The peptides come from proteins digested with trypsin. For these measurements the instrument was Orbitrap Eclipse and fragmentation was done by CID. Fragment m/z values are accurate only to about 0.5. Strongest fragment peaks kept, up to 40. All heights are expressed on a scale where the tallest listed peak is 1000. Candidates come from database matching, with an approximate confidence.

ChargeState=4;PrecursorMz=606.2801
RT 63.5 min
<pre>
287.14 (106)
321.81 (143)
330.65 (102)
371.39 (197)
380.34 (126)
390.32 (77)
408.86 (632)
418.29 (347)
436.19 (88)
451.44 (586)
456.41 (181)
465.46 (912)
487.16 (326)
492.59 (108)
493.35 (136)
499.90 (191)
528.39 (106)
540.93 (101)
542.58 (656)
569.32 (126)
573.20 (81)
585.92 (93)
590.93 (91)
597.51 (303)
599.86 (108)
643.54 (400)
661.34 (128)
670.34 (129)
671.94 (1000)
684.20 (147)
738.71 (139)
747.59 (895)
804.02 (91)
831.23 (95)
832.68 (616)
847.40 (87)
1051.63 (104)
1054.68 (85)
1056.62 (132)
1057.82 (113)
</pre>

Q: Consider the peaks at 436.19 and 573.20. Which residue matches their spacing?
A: The difference is 137.01, which corresponds to histidine (H), residue mass 137.06.

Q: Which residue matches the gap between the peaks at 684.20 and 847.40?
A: That is a gap of 163.20, so it matches tyrosine (Y) (residue mass 163.06).

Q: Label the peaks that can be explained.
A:
y5 684.20
y6 +Y 847.40
y8++ +VH 542.58
y9++ +D 599.86
y10++ +S 643.54
y11++ +G 671.94
y12++ +C(triox) 747.59
y13++ +I 804.02
y14++ +G 832.68
b1 +(tmtpro)-M 436.19
b2 +H 573.20
b2++ 287.14
b3++ +S 330.65
b4++ +V 380.34
b5++ +G 408.86
b6++ +I 465.46
b7++ +C(triox) 540.93
b8++ +G 569.32
b10++ +SD 670.34
y9-H2O++ 590.93
b10-H2O++ 661.34

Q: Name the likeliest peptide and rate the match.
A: (tmtpro)-MHSVGIC(triox)GSDVHYWEHGR (90%)

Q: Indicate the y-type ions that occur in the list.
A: y5, y6, y8, y9, y10, y11, y12, y13 and y14.

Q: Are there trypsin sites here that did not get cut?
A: No missed sites.

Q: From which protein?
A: Sorbitol dehydrogenase (Sord, Q64442), residues 39 to 56.